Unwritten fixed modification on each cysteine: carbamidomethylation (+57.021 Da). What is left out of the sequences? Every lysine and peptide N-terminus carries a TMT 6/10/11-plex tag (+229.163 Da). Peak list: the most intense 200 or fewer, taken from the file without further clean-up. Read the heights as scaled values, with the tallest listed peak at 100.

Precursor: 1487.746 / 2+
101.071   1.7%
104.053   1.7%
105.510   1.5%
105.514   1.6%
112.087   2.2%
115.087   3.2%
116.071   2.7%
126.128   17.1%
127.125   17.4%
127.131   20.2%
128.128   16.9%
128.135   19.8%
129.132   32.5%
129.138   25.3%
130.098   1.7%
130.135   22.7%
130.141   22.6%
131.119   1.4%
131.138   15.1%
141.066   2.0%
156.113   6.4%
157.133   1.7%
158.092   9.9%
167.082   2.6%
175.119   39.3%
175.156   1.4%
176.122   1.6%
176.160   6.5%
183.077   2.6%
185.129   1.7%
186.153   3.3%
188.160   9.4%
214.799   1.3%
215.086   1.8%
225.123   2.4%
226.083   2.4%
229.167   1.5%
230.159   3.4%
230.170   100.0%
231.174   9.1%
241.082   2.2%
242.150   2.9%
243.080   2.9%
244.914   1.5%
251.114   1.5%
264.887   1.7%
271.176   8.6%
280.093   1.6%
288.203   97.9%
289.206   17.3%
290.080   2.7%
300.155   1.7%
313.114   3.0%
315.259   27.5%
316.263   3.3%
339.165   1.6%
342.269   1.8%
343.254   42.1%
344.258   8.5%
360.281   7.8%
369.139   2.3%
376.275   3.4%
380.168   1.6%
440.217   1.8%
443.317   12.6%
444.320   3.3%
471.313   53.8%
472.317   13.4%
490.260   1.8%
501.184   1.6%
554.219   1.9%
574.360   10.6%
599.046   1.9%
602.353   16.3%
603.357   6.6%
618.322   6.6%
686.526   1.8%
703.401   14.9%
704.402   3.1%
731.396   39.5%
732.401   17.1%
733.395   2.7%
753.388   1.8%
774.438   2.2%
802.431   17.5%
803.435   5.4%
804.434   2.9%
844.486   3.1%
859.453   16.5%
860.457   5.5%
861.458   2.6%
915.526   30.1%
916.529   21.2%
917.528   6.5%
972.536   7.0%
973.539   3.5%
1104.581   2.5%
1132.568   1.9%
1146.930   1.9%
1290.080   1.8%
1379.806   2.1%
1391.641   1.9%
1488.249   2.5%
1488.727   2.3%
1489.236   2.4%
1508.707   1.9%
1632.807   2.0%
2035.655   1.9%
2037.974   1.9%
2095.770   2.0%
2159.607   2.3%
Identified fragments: 101.071 immonium Q, 104.053 immonium M, 112.087 immonium R-17, 126.128 reporter ion, 127.125 reporter ion, 127.131 reporter ion, 128.128 reporter ion, 128.135 reporter ion, 129.132 reporter ion, 129.138 reporter ion, 130.135 reporter ion, 130.141 reporter ion, 131.138 reporter ion, 157.133 AL-28 internal, 158.092 y1-17, 175.119 y1, 176.122 y1 M+1, 185.129 AL internal, 230.170 whole tag, 231.174 whole tag M+1, 242.150 QL internal, 271.176 y2-17, 288.203 y2, 289.206 y2 M+1, 290.080 CE internal, 300.155 DAL internal, 315.259 a1, 316.263 a1 M+1, 343.254 b1, 344.258 b1 M+1, 443.317 a2, 444.320 a2 M+1, 471.313 b2, 472.317 b2 M+1, 490.260 y4, 574.360 a3, 602.353 b3, 603.357 b3 M+1, 618.322 y5, 703.401 a4, 704.402 a4 M+1, 731.396 b4, 732.401 b4 M+1, 774.438 a5, 802.431 b5, 803.435 b5 M+1, 804.434 b5 M+2, 844.486 y7, 859.453 b6, 860.457 b6 M+1, 861.458 b6 M+2, 915.526 y8, 916.529 y8 M+1, 917.528 y8 M+2, 972.536 b7, 973.539 b7 M+1, 1104.581 a8, 1132.568 b8
Peptide: LQMEAGLCEEQLNQADALLQSDIR (99%)
Modifications: only the fixed ones; Elemental formula: C121[13C]4H209N34[15N]O44S2; Explained intensity: 87%; Cleavages seen: 14 of 23; Taxon: Mus musculus; Measured neutral mass: 2973.477 Da; Residues the ladder does not order: E9-D16, S21-D22

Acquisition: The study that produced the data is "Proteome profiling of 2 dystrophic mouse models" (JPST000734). Derived from Mus musculus. Experimental condition: strain: C57BL/6 background; material: tibialis anterior muscle; health: mixed: healthy and Duchenne muscular dystrophy models; multiplexed genotypes: wild type, mdx, mdx52 (3 mice each); fraction: IEF fraction 07. Enzyme: trypsin. MS/MS on Q Exactive, fragmentation by HCD.